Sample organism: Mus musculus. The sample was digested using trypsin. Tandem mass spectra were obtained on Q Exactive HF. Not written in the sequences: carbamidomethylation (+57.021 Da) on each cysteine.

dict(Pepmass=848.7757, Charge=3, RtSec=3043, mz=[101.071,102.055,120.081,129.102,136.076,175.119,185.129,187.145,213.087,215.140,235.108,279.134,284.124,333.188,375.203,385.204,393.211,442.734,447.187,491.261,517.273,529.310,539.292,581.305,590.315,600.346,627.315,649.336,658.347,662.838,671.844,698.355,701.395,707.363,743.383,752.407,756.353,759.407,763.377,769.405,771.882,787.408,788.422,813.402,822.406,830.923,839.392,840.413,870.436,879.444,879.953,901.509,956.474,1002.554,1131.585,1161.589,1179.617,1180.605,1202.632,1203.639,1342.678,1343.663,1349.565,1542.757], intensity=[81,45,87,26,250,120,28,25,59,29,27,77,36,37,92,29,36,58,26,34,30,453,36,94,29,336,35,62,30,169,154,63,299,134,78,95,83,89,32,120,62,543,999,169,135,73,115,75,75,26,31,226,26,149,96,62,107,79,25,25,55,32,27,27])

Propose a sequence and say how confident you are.
RPLGN[Deamidated]FTPPPTYAETLSTAPVASR
Match probability: 0.95

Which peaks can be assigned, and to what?
- 175.12: y1
- 333.19: y3
- 529.31: y5
- 600.35: y6
- 701.40: y7
- 788.42: y8
- 901.51: y9
- 1002.55: y10
- 1202.63: y12
- 830.92: y16^2+
- 539.29: b5
- 787.41: b7
- 442.73: b8^2+
- 491.26: b9^2+
- 1179.62: b11
- 590.32: b11^2+
- 1342.68: b12
- 671.84: b12^2+
- 707.36: b13^2+
- 1542.76: b14
- 771.88: b14^2+
- 822.41: b15^2+
- 769.41: b7-H2O
- 385.20: b7-H2O^2+
- 581.31: b11-H2O^2+
- 662.84: b12-H2O^2+
- 698.36: b13-H2O^2+
- 763.38: b14-NH3^2+
- 813.40: b15-H2O^2+
- 870.44: b16-NH3^2+
- 187.15: int(TL-CO)
- 215.14: int(TL)
- 235.11: int(YA)
- 393.21: int(TPPP)
- 627.32: int(PPPTYA)
- 102.06: imm E
- 120.08: imm F
- 136.08: imm Y
- 1203.64: y12 13C

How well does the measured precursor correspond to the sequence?
The theoretical value, m/z 848.7746, yields a relative error of +1.3 ppm.